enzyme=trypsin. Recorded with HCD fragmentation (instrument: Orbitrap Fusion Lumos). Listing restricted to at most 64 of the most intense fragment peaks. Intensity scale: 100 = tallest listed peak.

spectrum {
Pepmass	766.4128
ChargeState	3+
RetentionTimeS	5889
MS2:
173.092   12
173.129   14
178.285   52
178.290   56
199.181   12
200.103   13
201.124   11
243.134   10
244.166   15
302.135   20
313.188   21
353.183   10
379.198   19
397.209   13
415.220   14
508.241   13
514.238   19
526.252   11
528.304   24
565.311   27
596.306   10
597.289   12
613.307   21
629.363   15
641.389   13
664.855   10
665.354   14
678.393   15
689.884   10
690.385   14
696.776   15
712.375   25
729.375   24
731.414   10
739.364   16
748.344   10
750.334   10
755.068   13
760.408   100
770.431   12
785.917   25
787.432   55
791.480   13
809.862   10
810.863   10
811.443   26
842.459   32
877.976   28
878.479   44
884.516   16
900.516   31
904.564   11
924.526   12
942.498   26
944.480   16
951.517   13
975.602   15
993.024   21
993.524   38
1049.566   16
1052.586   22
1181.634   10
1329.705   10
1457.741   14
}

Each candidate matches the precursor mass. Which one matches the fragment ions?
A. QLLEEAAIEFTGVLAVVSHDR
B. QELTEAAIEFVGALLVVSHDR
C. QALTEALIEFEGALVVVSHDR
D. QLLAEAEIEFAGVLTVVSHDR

C - QALTEALIEFEGALVVVSHDR.

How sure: 99%
Peak assignments: 514.238 = y4, 613.307 = y5, 712.375 = y6, 811.443 = y7, 924.526 = y8, 1052.586 = y10, 1181.634 = y11, 664.855 = y12++, 1457.741 = y13, 729.375 = y13++, 785.917 = y14++, 842.459 = y15++, 877.976 = y16++, 942.498 = y17++, 993.024 = y18++, 1049.566 = y19++, 200.103 = b2, 313.188 = b3, 397.209 = b4-NH3, 526.252 = b5-NH3, 596.306 = b6-H2O, 597.289 = b6-NH3, 951.517 = b9-H2O, 760.408 = precursor-H2O+++, 243.134 = internal IE, 302.135 = internal TEA, 415.220 = internal ALTE, 665.354 = y12++ 13C, 878.479 = y16++ 13C, 993.524 = y18++ 13C